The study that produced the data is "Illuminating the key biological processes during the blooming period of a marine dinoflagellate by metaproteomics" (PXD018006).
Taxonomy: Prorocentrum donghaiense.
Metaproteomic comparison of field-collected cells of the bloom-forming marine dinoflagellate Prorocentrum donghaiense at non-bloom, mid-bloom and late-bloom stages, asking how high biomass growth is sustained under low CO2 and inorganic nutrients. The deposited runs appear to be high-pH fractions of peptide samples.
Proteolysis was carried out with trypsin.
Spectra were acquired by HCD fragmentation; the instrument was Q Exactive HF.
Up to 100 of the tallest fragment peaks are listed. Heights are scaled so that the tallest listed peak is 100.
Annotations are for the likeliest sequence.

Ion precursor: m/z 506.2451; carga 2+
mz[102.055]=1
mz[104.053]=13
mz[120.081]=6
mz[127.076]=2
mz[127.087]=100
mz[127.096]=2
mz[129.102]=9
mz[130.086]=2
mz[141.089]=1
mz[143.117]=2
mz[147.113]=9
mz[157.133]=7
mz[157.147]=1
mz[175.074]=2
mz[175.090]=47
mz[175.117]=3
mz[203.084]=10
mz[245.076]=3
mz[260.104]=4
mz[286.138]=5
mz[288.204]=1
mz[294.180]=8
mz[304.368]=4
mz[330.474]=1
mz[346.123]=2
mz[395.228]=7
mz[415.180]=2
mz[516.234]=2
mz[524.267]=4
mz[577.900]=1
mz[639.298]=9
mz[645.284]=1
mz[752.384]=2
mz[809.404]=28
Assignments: 102.055 (imm E), 104.053 (imm M), 120.081 (imm F), 129.102 (y1-H2O), 130.086 (y1-NH3), 147.113 (y1), 175.090 (a2), 203.084 (b2), 245.076 (int DE), 260.104 (b3), 286.138 (int GLD), 294.180 (y2), 346.123 (int DET), 395.228 (y3), 415.180 (int GLDE), 524.267 (y4), 639.298 (y5), 752.384 (y6), 809.404 (y7)
Putative IDs:
- AMGLDETFK | 99%
Elemental formula: C44H70N10O15S
From protein: Large ribosomal subunit protein uL18 C-terminal eukaryotes domain-containing protein (PCOR1329_LOCUS61581, A0ABN9VVD0)
Location: 112-120